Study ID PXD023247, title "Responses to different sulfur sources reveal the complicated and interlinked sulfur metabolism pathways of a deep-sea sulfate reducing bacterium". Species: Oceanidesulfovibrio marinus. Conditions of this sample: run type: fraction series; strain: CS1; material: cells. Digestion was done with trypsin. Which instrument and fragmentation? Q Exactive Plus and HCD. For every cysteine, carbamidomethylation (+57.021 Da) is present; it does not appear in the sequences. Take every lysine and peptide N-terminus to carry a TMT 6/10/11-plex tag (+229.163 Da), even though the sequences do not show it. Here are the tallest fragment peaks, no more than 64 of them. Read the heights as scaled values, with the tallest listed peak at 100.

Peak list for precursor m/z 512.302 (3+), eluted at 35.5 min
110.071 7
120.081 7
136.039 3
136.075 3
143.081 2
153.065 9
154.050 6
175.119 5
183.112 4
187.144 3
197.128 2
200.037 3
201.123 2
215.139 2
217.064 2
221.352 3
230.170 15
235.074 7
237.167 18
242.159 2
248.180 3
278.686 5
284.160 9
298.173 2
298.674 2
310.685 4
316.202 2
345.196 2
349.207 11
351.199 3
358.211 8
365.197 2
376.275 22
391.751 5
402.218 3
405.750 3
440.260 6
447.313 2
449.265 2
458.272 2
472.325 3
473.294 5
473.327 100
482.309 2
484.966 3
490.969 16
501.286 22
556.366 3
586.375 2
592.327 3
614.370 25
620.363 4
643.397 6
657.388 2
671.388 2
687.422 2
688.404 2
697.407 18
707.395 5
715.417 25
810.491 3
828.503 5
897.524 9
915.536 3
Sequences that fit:
1. DGVLTLSM(+15.99)PK [99%]
Molecular formula: C62[13C]8H121N13[15N]2O20S; Theoretical neutral mass: 1533.8842 Da; Intensity explained: 72%; Bond coverage: 9 of 9; Protein: Hsp20/alpha crystallin family protein (DQK91_00595, A0A6P1ZPM8); Position in protein: 128-137; Taxon: Oceanidesulfovibrio marinus
Identified fragments:
mz,ion
183.112,int(LS-H2O)
187.144,int(LT-CO)
197.128,int(LT-H2O)
201.123,int(LS)
215.139,int(LT)
217.064,int(SM(+15.99)-H2O)
230.170,intact tag
235.074,int(SM(+15.99))
237.167,y2++
278.686,y3-CH4SO++
310.685,y3++
345.196,b1
376.275,y1
402.218,b2
473.294,a3
473.327,y2
490.969,parent-CH4SO+++
501.286,b3
556.366,y3-CH4SO
586.375,a4
614.370,b4
620.363,y3
643.397,y4-CH4SO
687.422,a5
697.407,b5-H2O
707.395,y4
715.417,b5
810.491,b6-H2O
828.503,b6
897.524,b7-H2O
915.536,b7